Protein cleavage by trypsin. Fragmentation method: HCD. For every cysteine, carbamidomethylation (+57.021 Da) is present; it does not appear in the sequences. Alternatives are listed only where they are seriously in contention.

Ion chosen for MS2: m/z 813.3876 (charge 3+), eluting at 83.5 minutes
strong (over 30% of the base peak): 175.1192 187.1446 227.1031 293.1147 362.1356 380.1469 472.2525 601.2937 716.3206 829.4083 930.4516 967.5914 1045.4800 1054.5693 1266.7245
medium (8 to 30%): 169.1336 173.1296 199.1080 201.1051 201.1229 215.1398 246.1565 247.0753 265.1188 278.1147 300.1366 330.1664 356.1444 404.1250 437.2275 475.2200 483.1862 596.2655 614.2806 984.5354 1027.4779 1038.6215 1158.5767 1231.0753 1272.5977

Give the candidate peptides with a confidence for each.
YESIISALCENLDTLDEPEAR
Confidence: 99%
Close rivals: none close

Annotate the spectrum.
  472.2525 y4
  716.3206 y6
  601.2937 y5
  1045.4800 y9
  930.4516 y8
  829.4083 y7
  187.1446 TL-CO internal
  175.1192 y1
  227.1031 EP internal
  293.1147 b2
  362.1356 b3-H2O
  380.1469 b3
  265.1188 a2
  356.1444 EPE internal
  199.1080 EP-CO internal
  246.1565 y2
  1027.4779 y9-H2O
  404.1250 CEN internal
  1158.5767 y10
  475.2200 b4-H2O
  1272.5977 y11
  215.1398 TL internal
  201.1229 SI internal
  330.1664 ESI internal
  173.1296 SI-CO internal

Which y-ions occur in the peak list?
y1, y2, y4, y5, y6, y7, y8, y9, y10 and y11.

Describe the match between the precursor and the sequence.
That is an error of +3.7 ppm, since the calculated m/z is 813.3846.

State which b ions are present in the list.
b2 and b3.

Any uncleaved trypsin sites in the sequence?
Zero missed sites.